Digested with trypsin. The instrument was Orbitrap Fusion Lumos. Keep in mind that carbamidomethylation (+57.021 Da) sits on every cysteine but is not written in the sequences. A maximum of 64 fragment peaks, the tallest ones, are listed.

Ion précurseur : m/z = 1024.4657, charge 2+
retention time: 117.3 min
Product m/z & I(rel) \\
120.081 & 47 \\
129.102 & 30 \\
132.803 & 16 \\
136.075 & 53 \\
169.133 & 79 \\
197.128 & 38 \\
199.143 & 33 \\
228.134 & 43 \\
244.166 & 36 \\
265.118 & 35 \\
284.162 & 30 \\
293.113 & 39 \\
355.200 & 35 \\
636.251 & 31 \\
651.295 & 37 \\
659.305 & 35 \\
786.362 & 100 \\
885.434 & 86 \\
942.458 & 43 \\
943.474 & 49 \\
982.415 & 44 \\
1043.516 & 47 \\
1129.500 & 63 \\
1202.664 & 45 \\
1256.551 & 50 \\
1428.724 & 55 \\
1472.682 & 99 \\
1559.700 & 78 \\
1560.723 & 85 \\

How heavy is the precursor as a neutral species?
2046.917 Da, calculated as (m/z − 1.00728) × 2.

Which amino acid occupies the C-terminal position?
K, that is, lysine.

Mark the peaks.
- F immonium, 120.081
- y1-H2O, 129.102
- Y immonium, 136.075
- internal-PV-CO, 169.133
- internal-PV, 197.128
- y2, 244.166
- a2, 265.118
- internal-PVS, 284.162
- b2, 293.113
- y3-H2O, 355.200
- y5, 651.295
- y8, 982.415
- y9, 1129.500
- y12, 1472.682
- y13, 1559.700
- b13, 1560.723

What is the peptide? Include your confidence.
YEPVSLETFAEMYDEPK
Estimated probability: 99%

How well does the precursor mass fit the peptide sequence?
Calculation gives m/z 1024.4639, hence an error of +1.8 ppm.

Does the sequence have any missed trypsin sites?
No missed cleavages.

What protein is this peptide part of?
Nucleoside-diphosphate-sugar epimerase (qorB, A0AAN1ZPR7), residues 221 to 237 (shared; other genes: 6).